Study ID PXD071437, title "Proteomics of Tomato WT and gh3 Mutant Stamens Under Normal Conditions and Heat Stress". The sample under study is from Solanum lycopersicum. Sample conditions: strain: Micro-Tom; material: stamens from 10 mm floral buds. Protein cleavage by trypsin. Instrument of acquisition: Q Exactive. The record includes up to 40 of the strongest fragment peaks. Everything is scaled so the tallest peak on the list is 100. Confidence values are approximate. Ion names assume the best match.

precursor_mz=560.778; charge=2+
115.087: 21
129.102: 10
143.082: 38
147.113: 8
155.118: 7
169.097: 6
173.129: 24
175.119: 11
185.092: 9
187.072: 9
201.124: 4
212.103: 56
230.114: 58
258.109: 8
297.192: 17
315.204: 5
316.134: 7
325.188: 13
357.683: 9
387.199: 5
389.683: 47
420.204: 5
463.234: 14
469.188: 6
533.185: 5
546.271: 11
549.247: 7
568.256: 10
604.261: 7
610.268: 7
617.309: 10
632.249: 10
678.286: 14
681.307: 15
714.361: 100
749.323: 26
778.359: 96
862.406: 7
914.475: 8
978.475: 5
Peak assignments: 714.361 [y7-CH4SO+] | 778.359 [y7+] | 230.114 [b3+] | 212.103 [b3-H2O+] | 389.683 [y7++] | 143.082 [b2+] | 173.129 [internal SL-CO] | 115.087 [a2+] | 681.307 [y6+] | 463.234 [y4+] | 325.188 [b4-H2O+] | 546.271 [y5-CH4SO+] | 129.102 [y1-H2O+] | 617.309 [y6-CH4SO+] | 632.249 [internal PAM[Oxidation]C[Carbamidomethyl]GV] | 357.683 [y7-CH4SO++] | 914.475 [y9-CH4SO+] | 147.113 [y1+] | 610.268 [y5+] | 316.134 [internal PAM[Oxidation]] | 169.097 [internal PA] | 533.185 [internal PAM[Oxidation]C[Carbamidomethyl]G] | 978.475 [y9+] | 201.124 [internal SL]
Proposed peptide: AASLPAM[Oxidation]C[Carbamidomethyl]GVK
Confidence: firm, 99%
Modifications: oxidation on M7 and carbamidomethylation on C8 | Molecular formula: C46H81N13O15S2 | Calculated monoisotopic mass: 1119.5417 Da | Share of listed intensity explained: 79% | Bond coverage: 7 of 10 | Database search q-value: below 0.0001 | Observed mass: 1119.541 Da | Order not fixed by the main ion series: C8-V10
Likely co-fragmented peptide: EGALAEENMR, 2+, precursor 560.26. Ions: 175.119 [y1+] | 187.072 [b2+] | 258.109 [b3+] | 420.204 [y3+] | 549.247 [y4+] | 678.286 [y5+] | 749.323 [y6+] | 862.406 [y7+]